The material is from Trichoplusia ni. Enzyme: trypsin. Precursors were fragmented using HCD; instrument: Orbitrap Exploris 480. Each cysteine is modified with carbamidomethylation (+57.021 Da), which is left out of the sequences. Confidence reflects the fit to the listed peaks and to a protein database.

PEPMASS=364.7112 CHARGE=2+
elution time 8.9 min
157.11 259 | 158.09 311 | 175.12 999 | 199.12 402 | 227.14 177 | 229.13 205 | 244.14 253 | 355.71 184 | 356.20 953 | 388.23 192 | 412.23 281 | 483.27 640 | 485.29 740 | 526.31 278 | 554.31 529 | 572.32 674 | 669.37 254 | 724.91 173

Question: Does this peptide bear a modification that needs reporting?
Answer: Negative.

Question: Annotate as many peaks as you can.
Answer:
y1 175.12
y4 388.23
y5 485.29
y6 572.32
b2 244.14
b4 412.23
b5 483.27
b6 554.31
y1-H2O 157.11
y1-NH3 158.09
y2-NH3 229.13
a6 526.31
p-H2O²⁺ 355.71
p-NH3²⁺ 356.20

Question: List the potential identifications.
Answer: RSPAAAR
ID confidence: 99%

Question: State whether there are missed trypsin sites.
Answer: The peptide has 1, after R1.

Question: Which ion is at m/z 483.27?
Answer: The peak at m/z 483.27 is assigned to b5, which represents the first 5 residues (RSPAA), charge 1+.

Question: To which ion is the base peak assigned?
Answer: The identity of the m/z 175.12 peak is y1: the last residue (R), charge 1+.